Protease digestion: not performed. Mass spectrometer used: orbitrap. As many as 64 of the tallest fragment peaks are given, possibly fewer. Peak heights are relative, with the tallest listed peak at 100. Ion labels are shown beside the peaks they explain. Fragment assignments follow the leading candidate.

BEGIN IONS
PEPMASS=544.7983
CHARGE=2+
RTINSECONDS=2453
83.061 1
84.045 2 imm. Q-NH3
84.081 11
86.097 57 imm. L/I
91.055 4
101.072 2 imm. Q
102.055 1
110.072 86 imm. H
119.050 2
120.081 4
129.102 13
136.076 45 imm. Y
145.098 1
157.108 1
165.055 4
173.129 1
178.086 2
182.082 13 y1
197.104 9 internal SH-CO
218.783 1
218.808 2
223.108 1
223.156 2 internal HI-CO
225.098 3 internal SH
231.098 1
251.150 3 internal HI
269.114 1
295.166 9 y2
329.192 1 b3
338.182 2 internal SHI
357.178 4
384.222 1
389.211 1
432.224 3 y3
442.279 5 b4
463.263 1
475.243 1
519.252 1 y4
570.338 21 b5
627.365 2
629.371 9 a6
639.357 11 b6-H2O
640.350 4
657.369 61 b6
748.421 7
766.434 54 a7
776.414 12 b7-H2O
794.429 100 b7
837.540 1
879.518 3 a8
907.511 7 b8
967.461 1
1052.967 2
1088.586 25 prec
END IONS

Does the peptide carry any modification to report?
The answer is no.

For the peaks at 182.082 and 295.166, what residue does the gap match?
The spacing of 113.084 matches leucine or isoleucine (L/I), whose residue mass is 113.084.

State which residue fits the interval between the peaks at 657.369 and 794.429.
Observed difference: 137.060. Matching residue: histidine (H). Residue mass: 137.059.

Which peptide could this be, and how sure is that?
RTALQSHIY [very high]